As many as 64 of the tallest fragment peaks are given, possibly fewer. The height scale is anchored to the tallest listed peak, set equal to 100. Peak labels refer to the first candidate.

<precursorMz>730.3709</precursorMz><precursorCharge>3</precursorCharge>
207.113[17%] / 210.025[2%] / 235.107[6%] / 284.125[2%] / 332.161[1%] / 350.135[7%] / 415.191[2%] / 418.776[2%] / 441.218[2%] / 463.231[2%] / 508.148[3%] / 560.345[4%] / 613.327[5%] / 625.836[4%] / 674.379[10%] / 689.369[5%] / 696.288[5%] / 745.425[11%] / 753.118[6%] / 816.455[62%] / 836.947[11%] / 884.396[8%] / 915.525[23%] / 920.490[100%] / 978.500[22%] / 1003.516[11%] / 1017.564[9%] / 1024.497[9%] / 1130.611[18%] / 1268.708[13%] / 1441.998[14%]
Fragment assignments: {"y18^2+": 920.490, "y9": 816.455, "y10": 915.525, "y12": 1130.611, "a2": 207.113, "y8": 745.425, "y7": 674.379, "b3": 350.135, "b2": 235.107, "y14-H2O^2+": 689.369, "y6": 560.345, "y13-NH3^2+": 625.836, "internal DPA": 284.125, "internal PAY": 332.161}
What it could be: {"SFDPAYLQHNTVAANGTAALK": 0.90}
Mods: none; Elemental formula: C97H149N27O31; Monoisotopic mass: 2188.0913 Da; Precursor mass error: -0.2 ppm; From protein: SnoaL-like domain-containing protein (CMN_00058, A0AAI8ZEZ0); Residues the ladder does not order: S1-F2, P4-H9, N10-T11, G16-K21

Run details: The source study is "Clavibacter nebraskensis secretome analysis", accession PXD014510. The sample was taken from Clavibacter nebraskensis NCPPB 2581. Sample conditions: material: bacterial secretome; strain: DOAB232 (weakly aggressive); medium: tomato xylem sap (non-host). Digestion enzyme: trypsin. The instrument in this experiment was Q Exactive.